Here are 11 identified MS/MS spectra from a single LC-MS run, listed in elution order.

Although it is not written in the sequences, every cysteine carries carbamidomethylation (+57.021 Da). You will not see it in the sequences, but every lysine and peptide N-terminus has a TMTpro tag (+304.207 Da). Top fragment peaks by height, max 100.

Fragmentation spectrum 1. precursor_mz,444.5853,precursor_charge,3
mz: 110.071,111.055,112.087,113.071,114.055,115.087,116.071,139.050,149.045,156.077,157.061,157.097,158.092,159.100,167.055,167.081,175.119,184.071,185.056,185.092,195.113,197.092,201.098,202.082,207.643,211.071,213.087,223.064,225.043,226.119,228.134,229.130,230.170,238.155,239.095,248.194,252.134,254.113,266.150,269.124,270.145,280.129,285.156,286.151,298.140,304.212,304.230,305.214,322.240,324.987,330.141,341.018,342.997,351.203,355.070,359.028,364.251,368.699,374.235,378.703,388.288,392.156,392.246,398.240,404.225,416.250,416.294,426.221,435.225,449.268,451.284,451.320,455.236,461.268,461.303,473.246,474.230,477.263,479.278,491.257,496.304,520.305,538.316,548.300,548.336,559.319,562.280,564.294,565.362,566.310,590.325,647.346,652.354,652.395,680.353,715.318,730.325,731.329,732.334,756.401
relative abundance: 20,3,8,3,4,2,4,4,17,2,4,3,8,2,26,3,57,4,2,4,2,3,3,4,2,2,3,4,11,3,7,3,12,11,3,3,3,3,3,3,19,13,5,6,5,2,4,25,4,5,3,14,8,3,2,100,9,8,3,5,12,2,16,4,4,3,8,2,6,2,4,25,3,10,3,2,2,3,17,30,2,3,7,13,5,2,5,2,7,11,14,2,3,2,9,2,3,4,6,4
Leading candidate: SSSNSNK
How sure: 98%
Also possible: nothing close
Interpreted peaks: y1 +K at 451.320, y2 +N at 565.362, y3 +S at 652.395, b1 +S at 392.246, b2 +S at 479.278, b3 +S at 566.310, b4 +N at 680.353, y2-17 at 548.336, b2-18 at 461.268, b3-18 at 548.300, a1 at 364.251, a2 at 451.284, a3 at 538.316, a4 at 652.354, cleaved tag at 305.214

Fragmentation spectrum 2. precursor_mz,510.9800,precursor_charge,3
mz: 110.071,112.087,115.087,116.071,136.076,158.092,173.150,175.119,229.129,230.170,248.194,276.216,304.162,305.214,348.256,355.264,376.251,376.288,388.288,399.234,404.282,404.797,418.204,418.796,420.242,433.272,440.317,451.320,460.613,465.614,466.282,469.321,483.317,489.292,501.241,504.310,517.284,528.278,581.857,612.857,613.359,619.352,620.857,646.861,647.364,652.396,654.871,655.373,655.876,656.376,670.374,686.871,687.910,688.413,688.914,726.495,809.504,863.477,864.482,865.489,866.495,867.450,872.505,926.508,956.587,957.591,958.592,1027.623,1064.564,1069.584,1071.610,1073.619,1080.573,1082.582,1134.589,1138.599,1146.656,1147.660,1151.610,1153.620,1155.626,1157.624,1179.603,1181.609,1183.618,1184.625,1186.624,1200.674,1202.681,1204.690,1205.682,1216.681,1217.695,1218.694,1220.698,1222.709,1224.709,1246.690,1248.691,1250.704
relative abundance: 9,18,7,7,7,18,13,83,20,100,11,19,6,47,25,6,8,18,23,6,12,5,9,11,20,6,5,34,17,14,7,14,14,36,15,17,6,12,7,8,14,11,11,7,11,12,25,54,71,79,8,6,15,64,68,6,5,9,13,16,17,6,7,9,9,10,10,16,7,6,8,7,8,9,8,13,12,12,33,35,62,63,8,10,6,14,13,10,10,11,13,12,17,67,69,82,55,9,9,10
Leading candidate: AQPPKPER
How sure: 90%
Also possible: nothing close
Interpreted peaks: y1 +R at 175.119, y2 +E at 304.162, y6 at 1027.623, b1 +A at 376.251, b2 +Q at 504.310, y1-17 at 158.092, a1 at 348.256, imm(R-17) at 112.087, cleaved tag at 305.214

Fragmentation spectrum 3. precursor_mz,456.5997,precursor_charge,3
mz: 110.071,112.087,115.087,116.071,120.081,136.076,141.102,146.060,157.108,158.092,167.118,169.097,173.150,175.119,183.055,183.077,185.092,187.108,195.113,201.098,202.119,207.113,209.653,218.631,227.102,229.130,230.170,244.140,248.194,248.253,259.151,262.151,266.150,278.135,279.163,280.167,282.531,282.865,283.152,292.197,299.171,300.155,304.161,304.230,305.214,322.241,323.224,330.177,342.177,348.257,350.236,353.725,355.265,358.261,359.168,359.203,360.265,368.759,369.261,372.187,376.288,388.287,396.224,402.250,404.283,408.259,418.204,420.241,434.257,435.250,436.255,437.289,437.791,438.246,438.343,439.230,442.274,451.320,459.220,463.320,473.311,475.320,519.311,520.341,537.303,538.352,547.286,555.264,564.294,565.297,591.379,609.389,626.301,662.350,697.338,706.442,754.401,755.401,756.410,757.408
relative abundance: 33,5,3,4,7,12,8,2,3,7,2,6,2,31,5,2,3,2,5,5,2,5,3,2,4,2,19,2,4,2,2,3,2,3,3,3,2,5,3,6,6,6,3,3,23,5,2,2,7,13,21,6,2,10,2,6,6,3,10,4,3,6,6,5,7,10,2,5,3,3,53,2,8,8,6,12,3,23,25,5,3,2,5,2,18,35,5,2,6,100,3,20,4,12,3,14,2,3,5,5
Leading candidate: MEPPASK
How sure: 99%
Also possible: nothing close
Interpreted peaks: y1 +K at 451.320, y2 +S at 538.352, y3 +A at 609.389, y4 +P at 706.442, y4^2+ at 353.725, y5^2+ +P at 402.250, b1 +M at 436.255, b2 +E at 565.297, b3 +P at 662.350, y2-18 at 520.341, y3-18 at 591.379, b2-18 at 547.286, a1 at 408.259, a2 at 537.303, PPA internal at 266.150, cleaved tag at 305.214
Likely co-fragmented peptide: KHALLEADVAAHQDR, charge 5, m/z 457.26; its peaks: y1 at 175.119, y3 at 418.204, y4 at 555.264, y5 at 626.301, y6 at 697.338

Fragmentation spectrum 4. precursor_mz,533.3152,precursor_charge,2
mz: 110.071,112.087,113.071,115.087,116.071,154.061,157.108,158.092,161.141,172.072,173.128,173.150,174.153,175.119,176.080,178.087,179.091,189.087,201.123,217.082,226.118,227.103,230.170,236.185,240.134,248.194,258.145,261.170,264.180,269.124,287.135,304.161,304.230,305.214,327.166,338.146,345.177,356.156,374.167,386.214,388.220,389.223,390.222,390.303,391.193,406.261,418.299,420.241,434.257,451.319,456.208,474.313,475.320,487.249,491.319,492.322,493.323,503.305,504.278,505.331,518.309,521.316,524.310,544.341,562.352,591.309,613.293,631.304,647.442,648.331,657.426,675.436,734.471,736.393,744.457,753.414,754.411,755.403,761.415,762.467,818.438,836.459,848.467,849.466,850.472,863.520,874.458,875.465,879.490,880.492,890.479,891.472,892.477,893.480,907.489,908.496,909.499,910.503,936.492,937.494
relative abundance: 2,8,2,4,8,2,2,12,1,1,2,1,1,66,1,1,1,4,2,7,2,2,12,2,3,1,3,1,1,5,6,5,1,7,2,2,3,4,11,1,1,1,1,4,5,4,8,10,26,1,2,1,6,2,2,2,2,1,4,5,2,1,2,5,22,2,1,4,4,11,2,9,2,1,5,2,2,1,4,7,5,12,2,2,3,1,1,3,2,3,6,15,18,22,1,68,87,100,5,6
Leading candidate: LGSLSER
How sure: 99%
Also possible: nothing close
Interpreted peaks: y1 +R at 175.119, y2 +E at 304.161, y3 +S at 391.193, y4 +L at 504.278, y5 +S at 591.309, y6 +G at 648.331, b1 +L at 418.299, b2 +G at 475.320, b3 +S at 562.352, b4 +L at 675.436, b5 +S at 762.467, y1-18 at 157.108, y1-17 at 158.092, y2-17 at 287.135, y3-17 at 374.167, y4-17 at 487.249, y6-17 at 631.304, b3-18 at 544.341, b4-18 at 657.426, b5-18 at 744.457, a1 at 390.303, a4 at 647.442, a5 at 734.471, precursor-18^2+ at 524.310, GSL-18 internal at 240.134, GSL internal at 258.145, GSLS internal at 345.177, imm(R-17) at 112.087, cleaved tag at 305.214

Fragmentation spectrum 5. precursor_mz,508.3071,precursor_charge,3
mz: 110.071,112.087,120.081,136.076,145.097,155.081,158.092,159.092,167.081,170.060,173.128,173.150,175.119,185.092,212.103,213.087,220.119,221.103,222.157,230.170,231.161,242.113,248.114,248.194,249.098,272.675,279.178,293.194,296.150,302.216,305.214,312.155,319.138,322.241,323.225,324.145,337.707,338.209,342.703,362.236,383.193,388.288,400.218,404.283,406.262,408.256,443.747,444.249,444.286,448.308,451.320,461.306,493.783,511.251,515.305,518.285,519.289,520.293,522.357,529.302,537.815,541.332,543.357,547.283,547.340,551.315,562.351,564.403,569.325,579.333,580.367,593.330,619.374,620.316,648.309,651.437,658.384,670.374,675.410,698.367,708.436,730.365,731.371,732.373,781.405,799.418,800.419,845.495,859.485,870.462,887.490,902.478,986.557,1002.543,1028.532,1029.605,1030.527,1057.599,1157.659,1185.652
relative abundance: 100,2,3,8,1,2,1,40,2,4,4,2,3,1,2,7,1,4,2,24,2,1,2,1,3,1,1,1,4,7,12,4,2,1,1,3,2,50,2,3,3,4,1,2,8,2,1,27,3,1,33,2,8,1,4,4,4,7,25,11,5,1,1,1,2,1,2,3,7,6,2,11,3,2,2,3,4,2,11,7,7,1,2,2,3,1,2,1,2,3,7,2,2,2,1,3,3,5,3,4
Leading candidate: GVTGPNIEK
How sure: 90%
Also possible: nothing close
Interpreted peaks: y1 +K at 451.320, y2 +E at 580.367, b1 +G at 362.236, b2 +V at 461.306, b3 +T at 562.351, b4 +G at 619.374, cleaved tag at 305.214
Likely co-fragmented peptide: RVDPDVAQHWAK, charge 4, m/z 508.29; its peaks: y2 at 522.357, b3 at 675.410, y3 at 708.436, y4 at 845.495, b5 at 887.490, b6 at 986.557, b7 at 1057.599, b8 at 1185.652

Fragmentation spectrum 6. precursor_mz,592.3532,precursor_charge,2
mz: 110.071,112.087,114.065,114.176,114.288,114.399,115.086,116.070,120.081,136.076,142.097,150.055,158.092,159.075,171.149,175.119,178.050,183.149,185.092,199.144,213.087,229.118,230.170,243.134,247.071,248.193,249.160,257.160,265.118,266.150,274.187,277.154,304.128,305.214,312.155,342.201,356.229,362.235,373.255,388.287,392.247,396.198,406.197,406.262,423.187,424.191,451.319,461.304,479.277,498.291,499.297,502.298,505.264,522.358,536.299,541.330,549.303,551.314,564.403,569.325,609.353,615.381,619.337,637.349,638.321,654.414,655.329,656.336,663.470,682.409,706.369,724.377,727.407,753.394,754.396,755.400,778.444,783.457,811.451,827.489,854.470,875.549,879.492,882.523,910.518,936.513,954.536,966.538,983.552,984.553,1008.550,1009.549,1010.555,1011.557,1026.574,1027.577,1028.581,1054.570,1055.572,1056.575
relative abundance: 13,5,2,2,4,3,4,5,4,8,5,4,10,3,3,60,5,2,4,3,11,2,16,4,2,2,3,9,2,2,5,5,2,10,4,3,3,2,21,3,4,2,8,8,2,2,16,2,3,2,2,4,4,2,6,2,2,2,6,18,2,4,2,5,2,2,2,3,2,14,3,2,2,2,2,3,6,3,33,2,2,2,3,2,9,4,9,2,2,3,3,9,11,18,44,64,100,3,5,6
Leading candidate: TYLEVVR
How sure: 99%
Also possible: nothing close
Interpreted peaks: y1 +R at 175.119, y2 +V at 274.187, y3 +V at 373.255, y4 +E at 502.298, y5 +L at 615.381, y6 +Y at 778.444, b1 +T at 406.262, b2 +Y at 569.325, b3 +L at 682.409, b4 +E at 811.451, b5 +V at 910.518, y1-17 at 158.092, y2-17 at 257.160, y3-17 at 356.229, b2-18 at 551.314, a2 at 541.330, a3 at 654.414, a4 at 783.457, a5 at 882.523, LEV internal at 342.201, YLE internal at 406.197, YLEV internal at 505.264, imm(R-17) at 112.087, imm(Y) at 136.076, cleaved tag at 305.214

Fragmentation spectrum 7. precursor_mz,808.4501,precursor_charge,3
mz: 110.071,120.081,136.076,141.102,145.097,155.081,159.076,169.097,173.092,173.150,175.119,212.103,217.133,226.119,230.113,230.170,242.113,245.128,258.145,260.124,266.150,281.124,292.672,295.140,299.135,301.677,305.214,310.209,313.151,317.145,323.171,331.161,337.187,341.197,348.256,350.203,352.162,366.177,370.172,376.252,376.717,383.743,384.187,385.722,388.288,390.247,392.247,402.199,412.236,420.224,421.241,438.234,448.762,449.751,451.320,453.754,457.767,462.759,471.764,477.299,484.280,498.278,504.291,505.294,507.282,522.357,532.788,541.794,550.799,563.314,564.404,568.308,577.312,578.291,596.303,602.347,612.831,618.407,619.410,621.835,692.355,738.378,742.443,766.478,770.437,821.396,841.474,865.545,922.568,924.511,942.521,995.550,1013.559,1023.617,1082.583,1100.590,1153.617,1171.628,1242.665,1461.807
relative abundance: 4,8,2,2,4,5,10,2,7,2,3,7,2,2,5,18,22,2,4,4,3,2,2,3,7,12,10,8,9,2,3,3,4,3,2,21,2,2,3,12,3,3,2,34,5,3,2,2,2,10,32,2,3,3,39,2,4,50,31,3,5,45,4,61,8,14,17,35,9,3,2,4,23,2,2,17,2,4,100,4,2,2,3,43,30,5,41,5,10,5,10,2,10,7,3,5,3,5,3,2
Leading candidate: AEPPAATASAASATGVFPAK
How sure: 99%
Also possible: nothing close
Interpreted peaks: y1 +K at 451.320, y2 +A at 522.357, y3 +P at 619.410, y3^2+ at 310.209, y4 +F at 766.478, y4^2+ at 383.743, y5 +V at 865.545, y6 +G at 922.568, y7 +T at 1023.617, b1 +A at 376.252, b2 +E at 505.294, b3 +P at 602.347, b5 +PA at 770.437, b6 +A at 841.474, b7 +T at 942.521, b8 +A at 1013.559, b9 +S at 1100.590, b10 +A at 1171.628, b11 +A at 1242.665, b7-18 at 924.511, b8-18 at 995.550, b9-18 at 1082.583, b10-18 at 1153.617, a1 at 348.256, a2 at 477.299, a5 at 742.443, PA-28 internal at 141.102, AT-28 internal at 145.097, AT-18 internal at 155.081, AS internal at 159.076, PA internal at 169.097, AT internal at 173.092, ASA-18 internal at 212.103, FP-28 internal at 217.133, ASA internal at 230.113, TAS-18 internal at 242.113, FP internal at 245.128, TGV internal at 258.145, TAS internal at 260.124, PPA internal at 266.150, SAAS internal at 317.145, ATAS internal at 331.161, PPAA internal at 337.187, PPAAT internal at 438.234, imm(F) at 120.081, cleaved tag at 305.214

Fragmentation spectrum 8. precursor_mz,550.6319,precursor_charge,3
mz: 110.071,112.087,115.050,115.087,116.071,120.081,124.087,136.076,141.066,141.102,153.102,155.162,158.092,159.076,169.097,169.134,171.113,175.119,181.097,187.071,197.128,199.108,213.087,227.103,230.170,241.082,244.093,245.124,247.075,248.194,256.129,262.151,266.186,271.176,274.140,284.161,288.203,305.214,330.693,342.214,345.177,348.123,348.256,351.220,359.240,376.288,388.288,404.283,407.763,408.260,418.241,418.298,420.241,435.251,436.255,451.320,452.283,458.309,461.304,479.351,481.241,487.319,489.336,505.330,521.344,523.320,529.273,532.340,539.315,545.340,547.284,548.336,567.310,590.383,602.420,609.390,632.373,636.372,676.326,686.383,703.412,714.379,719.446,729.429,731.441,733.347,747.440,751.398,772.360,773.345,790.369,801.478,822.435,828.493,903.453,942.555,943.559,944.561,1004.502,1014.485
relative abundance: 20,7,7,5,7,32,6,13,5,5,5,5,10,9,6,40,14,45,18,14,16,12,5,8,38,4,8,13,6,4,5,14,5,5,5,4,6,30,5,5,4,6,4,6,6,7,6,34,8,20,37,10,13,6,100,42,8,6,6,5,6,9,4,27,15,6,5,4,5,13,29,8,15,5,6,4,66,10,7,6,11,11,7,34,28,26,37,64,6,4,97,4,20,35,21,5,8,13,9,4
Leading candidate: MLPTLGGEEGVSR
How sure: 99%
Also possible: nothing close
Interpreted peaks: y1 +R at 175.119, y2 +S at 262.151, y4 +GV at 418.241, y5 +E at 547.284, y6 +E at 676.326, y7 +G at 733.347, y8 +G at 790.369, y9 +L at 903.453, y10 +T at 1004.502, b1 +M at 436.255, b4 +LPT at 747.440, y1-17 at 158.092, y2-17 at 245.124, y5-18 at 529.273, y8-18 at 772.360, y8-17 at 773.345, b4-18 at 729.429, a1 at 408.260, a2 at 521.344, a4 at 719.446, GGE internal at 244.093, imm(R-17) at 112.087, cleaved tag at 305.214

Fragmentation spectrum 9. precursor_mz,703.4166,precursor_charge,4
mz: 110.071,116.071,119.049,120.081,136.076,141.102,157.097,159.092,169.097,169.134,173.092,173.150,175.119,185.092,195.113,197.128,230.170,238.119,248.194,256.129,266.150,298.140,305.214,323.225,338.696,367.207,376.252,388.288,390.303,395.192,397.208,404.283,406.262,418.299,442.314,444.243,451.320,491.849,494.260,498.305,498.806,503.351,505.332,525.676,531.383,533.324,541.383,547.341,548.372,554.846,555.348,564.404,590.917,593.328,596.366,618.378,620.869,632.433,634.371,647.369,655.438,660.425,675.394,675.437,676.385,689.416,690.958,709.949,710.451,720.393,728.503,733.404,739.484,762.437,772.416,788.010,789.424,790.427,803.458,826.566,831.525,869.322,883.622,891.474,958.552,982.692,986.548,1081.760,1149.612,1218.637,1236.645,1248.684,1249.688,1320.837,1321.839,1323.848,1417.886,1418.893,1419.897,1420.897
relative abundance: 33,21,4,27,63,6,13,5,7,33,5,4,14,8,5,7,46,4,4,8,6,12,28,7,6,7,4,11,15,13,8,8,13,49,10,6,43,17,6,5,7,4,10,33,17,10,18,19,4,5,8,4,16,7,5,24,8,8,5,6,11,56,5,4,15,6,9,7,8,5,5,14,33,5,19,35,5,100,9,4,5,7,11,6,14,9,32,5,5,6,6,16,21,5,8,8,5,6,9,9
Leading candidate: LEEGGPVYSPPAEVVVKK
How sure: 99%
Also possible: nothing close
Interpreted peaks: y1 +K at 451.320, y2 +K at 883.622, y2^2+ at 442.314, y3 +V at 982.692, y3^2+ at 491.849, y4 +V at 1081.760, y4^2+ at 541.383, y5^2+ +V at 590.917, y6^2+ +E at 655.438, y7^2+ +A at 690.958, y8^2+ +P at 739.484, y9^2+ +P at 788.010, y9^3+ at 525.676, y10^2+ +S at 831.525, b1 +L at 418.299, b2 +E at 547.341, b3 +E at 676.385, b4 +G at 733.404, b5 +G at 790.427, b7 +PV at 986.548, b8 +Y at 1149.612, b9 +S at 1236.645, b5-18 at 772.416, b9-18 at 1218.637, a1 at 390.303, a5 at 762.437, a7 at 958.552, PA-28 internal at 141.102, SP-28 internal at 157.097, PA internal at 169.097, PV-28 internal at 169.134, SP internal at 185.092, PP internal at 195.113, PV internal at 197.128, PPA internal at 266.150, PAE internal at 298.140, PPAE internal at 395.192, PAEV internal at 397.208, PPAEV internal at 494.260, PPAEVV internal at 593.328, imm(Y) at 136.076, cleaved tag at 305.214

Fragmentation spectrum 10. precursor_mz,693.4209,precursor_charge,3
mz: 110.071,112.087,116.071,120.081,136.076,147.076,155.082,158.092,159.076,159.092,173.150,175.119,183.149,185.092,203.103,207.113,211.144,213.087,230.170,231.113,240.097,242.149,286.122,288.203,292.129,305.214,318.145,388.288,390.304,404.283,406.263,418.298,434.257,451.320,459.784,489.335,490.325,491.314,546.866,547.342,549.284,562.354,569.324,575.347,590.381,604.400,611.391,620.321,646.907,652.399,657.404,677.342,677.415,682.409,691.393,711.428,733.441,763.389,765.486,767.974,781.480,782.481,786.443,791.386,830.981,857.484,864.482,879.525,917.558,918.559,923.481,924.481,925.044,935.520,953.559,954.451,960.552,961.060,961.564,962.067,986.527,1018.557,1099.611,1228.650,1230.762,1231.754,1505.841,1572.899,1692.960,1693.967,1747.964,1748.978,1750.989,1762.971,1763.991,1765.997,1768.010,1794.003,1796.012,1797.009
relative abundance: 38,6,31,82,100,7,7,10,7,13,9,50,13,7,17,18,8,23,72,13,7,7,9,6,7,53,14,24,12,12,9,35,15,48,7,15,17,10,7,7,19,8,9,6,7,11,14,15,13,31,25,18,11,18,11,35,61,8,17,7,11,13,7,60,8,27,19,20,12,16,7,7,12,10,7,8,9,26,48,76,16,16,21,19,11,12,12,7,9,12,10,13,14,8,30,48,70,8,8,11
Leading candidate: IKELEAEIQQLR
How sure: 99%
Also possible: nothing close
Interpreted peaks: y1 +R at 175.119, y2 +L at 288.203, y5 +IQQ at 657.404, y6 +E at 786.443, y7 +A at 857.484, y8 +E at 986.527, y9 +L at 1099.611, y10 +E at 1228.650, y11^2+ +K at 830.981, b1 +I at 418.298, b3^2+ +KE at 490.325, b4^2+ +L at 546.866, b5^2+ +E at 611.391, b6^2+ +A at 646.907, b7^2+ +E at 711.428, b8^2+ +I at 767.974, y1-17 at 158.092, a1 at 390.304, imm(R-17) at 112.087, cleaved tag at 305.214

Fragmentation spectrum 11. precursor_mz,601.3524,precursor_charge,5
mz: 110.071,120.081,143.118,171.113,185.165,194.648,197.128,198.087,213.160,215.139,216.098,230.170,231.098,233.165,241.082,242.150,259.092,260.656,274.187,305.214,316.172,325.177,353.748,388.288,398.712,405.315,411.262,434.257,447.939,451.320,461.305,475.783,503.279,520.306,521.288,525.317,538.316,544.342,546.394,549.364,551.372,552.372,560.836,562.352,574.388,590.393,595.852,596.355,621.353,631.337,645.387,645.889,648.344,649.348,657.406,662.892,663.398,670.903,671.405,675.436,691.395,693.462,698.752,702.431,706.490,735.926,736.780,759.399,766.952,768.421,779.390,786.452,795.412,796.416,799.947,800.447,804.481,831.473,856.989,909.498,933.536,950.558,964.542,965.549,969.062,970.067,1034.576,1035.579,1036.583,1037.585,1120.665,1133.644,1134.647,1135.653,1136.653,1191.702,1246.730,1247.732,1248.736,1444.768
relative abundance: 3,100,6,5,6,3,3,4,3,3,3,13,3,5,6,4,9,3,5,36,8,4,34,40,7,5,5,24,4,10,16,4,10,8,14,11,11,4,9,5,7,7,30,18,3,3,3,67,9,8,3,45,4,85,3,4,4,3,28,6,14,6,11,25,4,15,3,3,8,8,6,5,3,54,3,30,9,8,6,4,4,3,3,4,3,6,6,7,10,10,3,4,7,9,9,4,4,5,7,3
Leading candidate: ESQFLKEELVAAVEDVRK
How sure: 99%
Also possible: nothing close
Interpreted peaks: y1 +K at 451.320, y3 +VR at 706.490, y3^2+ at 353.748, y4^2+ +D at 411.262, y5 +E at 950.558, y5^2+ at 475.783, y6^2+ +V at 525.317, y7 +A at 1120.665, y7^2+ at 560.836, y8 +A at 1191.702, y8^2+ at 596.355, y9^2+ +V at 645.889, y10^2+ +L at 702.431, y11^2+ +E at 766.952, y12^2+ +E at 831.473, y13^3+ +K at 698.752, b1 +E at 434.257, b2 +S at 521.288, b3 +Q at 649.348, b4 +F at 796.416, b5 +L at 909.498, b6^2+ +K at 671.405, b7^2+ +E at 735.926, b8^2+ +E at 800.447, b9^2+ +L at 856.989, y2-17 at 590.393, y5-17 at 933.536, b2-18 at 503.279, b3-18 at 631.337, b4-17 at 779.390, b6-17^2+ at 662.892, a3 at 621.353, a4 at 768.421, VA-28 internal at 143.118, VA internal at 171.113, LV-28 internal at 185.165, SQ-18 internal at 198.087, LV internal at 213.160, SQ internal at 216.098, EE-28 internal at 231.098, EE-18 internal at 241.082, VAA internal at 242.150, EE internal at 259.092, KE-18 internal at 544.342, LK internal at 546.394, KE internal at 562.352, LKE internal at 675.436, KEE internal at 691.395, FLK internal at 693.462, LKEE internal at 804.481, imm(F) at 120.081, cleaved tag at 305.214, b6-17^2+ 13C at 663.398

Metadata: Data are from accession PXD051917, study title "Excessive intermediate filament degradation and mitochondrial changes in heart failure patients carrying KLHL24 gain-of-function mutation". organism=Homo sapiens. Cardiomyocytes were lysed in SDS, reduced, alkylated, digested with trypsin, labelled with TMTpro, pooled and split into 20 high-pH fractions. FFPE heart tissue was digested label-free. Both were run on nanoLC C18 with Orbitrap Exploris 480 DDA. Peptides were produced with trypsin as the protease. These are HCD spectra acquired on Orbitrap Exploris 480.